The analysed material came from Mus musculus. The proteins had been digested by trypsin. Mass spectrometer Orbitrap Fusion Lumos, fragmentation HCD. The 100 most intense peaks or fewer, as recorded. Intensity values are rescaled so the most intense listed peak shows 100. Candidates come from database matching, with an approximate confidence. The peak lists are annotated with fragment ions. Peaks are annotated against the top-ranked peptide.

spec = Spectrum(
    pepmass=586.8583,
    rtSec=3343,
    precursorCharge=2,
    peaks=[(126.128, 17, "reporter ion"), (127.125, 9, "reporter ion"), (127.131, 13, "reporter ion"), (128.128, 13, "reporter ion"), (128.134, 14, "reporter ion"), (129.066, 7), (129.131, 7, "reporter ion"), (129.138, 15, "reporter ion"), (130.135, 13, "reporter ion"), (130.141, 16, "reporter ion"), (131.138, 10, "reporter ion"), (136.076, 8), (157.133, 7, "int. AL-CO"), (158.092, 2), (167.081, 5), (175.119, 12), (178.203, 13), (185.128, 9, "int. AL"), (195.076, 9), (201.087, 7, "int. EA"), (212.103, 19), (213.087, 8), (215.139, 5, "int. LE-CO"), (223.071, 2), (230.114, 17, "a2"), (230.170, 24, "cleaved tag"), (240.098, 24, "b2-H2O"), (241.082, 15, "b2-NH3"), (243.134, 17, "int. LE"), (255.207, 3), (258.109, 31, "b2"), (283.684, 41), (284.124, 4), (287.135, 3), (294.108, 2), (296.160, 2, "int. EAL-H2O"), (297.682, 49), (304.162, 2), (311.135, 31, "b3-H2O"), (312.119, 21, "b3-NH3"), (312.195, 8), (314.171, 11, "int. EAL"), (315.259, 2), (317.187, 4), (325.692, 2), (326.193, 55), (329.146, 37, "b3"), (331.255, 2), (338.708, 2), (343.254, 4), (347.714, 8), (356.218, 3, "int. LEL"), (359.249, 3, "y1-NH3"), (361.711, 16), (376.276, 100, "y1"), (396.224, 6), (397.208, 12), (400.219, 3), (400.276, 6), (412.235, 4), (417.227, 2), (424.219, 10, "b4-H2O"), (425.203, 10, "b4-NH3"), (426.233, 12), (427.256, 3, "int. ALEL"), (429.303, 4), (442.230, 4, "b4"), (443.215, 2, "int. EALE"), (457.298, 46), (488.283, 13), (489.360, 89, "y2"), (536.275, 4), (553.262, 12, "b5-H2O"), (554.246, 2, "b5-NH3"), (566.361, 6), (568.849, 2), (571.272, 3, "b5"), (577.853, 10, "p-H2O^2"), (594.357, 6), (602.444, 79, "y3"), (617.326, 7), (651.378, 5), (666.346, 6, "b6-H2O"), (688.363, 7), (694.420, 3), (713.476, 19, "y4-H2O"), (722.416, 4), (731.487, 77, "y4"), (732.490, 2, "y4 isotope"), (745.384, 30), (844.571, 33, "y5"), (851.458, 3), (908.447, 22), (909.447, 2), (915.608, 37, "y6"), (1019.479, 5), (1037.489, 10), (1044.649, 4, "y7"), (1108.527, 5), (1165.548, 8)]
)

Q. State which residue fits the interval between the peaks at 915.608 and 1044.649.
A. The separation is 129.041, consistent with glutamate (E) at residue mass 129.043.

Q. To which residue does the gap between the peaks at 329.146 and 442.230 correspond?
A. Taking the difference yields 113.084, in agreement with leucine or isoleucine (L/I), residue mass 113.084.

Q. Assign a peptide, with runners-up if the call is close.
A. QEALELIK[TMT6plex] (99%)

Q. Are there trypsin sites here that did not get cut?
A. Count: 0.

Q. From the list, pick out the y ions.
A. y1, y2, y3, y4, y5, y6 and y7.

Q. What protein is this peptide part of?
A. Complement C3 (C3, P01027), residues 1043 to 1050.